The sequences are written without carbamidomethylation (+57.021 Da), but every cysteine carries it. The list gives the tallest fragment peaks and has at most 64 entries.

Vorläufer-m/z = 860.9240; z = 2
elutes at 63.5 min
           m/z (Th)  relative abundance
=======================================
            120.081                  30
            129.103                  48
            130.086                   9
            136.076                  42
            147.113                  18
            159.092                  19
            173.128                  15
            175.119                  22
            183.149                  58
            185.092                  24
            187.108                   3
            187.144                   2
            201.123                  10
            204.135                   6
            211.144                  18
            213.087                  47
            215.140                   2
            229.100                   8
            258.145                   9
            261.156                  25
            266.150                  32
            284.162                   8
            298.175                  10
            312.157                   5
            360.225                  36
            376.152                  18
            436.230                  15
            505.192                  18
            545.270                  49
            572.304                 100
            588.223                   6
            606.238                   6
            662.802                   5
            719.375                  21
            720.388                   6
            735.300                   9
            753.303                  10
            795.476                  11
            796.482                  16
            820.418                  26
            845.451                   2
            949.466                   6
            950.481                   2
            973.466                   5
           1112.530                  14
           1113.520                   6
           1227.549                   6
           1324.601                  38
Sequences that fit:
1) VSPLPDYETFPDVGGK 0.99
PTMs: none | Error: -1.2 ppm | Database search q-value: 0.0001 | Measured neutral mass: 1719.833 Da
Fragment matches:
  120.081 imm. F
  129.103 y1-H2O
  130.086 y1-NH3
  136.076 imm. Y
  147.113 y1
  183.149 internal PL-CO
  185.092 internal SP
  187.108 b2
  204.135 y2
  211.144 internal PL
  213.087 internal PD
  261.156 y3
  266.150 b3-H2O
  284.162 b3
  298.175 internal SPL
  312.157 internal PDV
  360.225 y4
  376.152 internal PDY
  505.192 internal PDYE
  572.304 y6
  606.238 internal PDYET
  662.802 y12++
  719.375 y7
  820.418 y8
  949.466 y9
  1112.530 y10
  1227.549 y11
  1324.601 y12

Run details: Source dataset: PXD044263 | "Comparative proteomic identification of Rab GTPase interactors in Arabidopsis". The origin of the sample is Arabidopsis thaliana. The protein sample was treated with trypsin for digestion. Analysis was carried out on Q Exactive.